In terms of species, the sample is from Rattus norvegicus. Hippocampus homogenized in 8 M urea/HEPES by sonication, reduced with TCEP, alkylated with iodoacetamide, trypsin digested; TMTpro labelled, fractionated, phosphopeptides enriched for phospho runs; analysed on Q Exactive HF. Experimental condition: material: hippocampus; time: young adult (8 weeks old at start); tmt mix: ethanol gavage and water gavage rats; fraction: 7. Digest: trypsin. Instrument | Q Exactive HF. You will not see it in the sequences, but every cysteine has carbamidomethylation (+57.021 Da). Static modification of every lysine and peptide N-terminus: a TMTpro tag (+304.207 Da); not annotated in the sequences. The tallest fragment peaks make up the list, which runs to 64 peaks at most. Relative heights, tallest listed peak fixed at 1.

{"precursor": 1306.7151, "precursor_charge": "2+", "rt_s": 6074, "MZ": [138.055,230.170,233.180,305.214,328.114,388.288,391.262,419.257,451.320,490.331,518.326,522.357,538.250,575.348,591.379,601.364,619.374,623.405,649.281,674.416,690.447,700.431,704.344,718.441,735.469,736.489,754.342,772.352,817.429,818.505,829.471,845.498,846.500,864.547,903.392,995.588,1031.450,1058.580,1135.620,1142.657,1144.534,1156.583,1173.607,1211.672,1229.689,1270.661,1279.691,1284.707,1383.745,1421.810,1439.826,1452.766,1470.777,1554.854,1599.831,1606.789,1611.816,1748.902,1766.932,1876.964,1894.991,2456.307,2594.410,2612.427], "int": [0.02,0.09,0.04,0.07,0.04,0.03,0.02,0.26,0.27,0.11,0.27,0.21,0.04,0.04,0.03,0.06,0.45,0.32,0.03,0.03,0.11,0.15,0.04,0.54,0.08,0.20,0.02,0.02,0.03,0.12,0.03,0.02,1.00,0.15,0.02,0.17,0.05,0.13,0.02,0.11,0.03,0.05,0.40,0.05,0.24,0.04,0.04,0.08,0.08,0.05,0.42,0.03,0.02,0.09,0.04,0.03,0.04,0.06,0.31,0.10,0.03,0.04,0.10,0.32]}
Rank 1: NVTVQPDDPISFMQLTAK (confidence 0.99)
Mods: only the fixed ones
Theoretical neutral mass: 2611.4177 Da
Intensity explained: 87%
Cleavages seen: 16 of 17
Source protein: Coatomer subunit beta (Copb1, P23514)
Location: 662-679
Neutral mass: 2611.416 Da
Order not shown by the fragments: P6-D7
Fragment annotation: cleaved tag at 305.21, int. PDD at 328.11, a1+ at 391.26, b1+ at 419.26, y1+ at 451.32, a2+ at 490.33, b2+ at 518.33, y2+ at 522.36, int. PDDPI at 538.25, a3+ at 591.38, b3-H2O+ at 601.36, b3+ at 619.37, y3+ at 623.41, a4+ at 690.45, b4-H2O+ at 700.43, int. PISFMQ at 704.34, b4+ at 718.44, y4+ at 736.49, a5+ at 818.51, b5-NH3+ at 829.47, b5+ at 846.50, y5+ at 864.55, y6+ at 995.59, b7+ at 1058.58, y7+ at 1142.66, b8-NH3+ at 1156.58, b8+ at 1173.61, y8-H2O+ at 1211.67, y8+ at 1229.69, b9+ at 1270.66, b10+ at 1383.75, y10-H2O+ at 1421.81, y10+ at 1439.83, b11-H2O+ at 1452.77, b11+ at 1470.78, y11+ at 1554.85, b12-H2O+ at 1599.83, y13+ at 1766.93, y14+ at 1894.99, parent+ at 2612.43